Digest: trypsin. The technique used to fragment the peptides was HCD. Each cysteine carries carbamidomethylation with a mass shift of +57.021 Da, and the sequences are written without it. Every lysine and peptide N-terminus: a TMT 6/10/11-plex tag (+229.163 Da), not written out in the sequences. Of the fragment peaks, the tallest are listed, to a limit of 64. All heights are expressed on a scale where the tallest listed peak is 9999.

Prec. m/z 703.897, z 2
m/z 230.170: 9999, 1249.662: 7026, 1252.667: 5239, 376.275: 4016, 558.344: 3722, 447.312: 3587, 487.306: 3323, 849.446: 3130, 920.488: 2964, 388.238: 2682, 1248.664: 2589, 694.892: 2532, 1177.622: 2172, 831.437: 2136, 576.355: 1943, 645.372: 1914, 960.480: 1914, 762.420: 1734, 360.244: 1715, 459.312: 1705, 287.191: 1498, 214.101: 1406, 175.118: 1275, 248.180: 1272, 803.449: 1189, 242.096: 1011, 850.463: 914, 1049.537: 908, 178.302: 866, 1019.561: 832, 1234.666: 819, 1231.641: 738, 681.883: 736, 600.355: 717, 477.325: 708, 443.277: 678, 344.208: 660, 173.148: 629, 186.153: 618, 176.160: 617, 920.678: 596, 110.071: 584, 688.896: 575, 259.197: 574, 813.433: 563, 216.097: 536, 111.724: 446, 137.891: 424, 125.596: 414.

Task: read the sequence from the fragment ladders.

The precursor at m/z 703.897 with charge 2+ has a neutral mass of 1405.779 Da.

y series read C-terminus first; origin at water plus a proton (19.018):
y1 376.275: +357.257 = K(+229.16)
y2 447.312: +71.037 = A
y3 576.355: +129.043 = E
y ion 762.420: +186.065 = possibly W, or A + D, or E + G (order not shown)
y ion 849.446: +87.026 = S
y ion 920.488: +71.042 = A
y ion 1019.561: +99.073 = V
Remaining mass between the last y ion and MH+: 387.23 = possibly A + S, or G + T, after taking off the terminal +229.16 (order not shown)

b series from the N-terminal end, starting value H+ (1.007):
b1 287.191: +286.184 = G with the terminal +229.16
b2 388.238: +101.047 = T
b3 487.306: +99.068 = V
b4 558.344: +71.038 = A
b5 645.372: +87.028 = S
b ion 831.437: +186.065 = possibly W, or A + D, or E + G (order not shown)
b ion 960.480: +129.043 = E
Mass difference, last b ion to MH+ minus H2O: 428.30 = possibly A + K(+229.16) (order not shown)

From these steps alone: GTVAS[186.065]EAK.

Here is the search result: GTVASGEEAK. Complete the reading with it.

186.065: GE, 186.064 by calculation
Calculated mass 1405.782 Da; observed 1405.779 Da.

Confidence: 99%
Peak assignments: 216.097 internal ASG, 230.170 tag ion, 259.197 a1, 287.191 b1, 360.244 a2, 376.275 y1, 388.238 b2, 447.312 y2, 459.312 a3, 487.306 b3, 558.344 b4, 576.355 y3, 645.372 b5, 694.892 precursor-H2O++, 762.420 y5, 803.449 a7, 813.433 b7-H2O, 831.437 b7, 849.446 y6, 920.488 y7, 960.480 b8, 1019.561 y8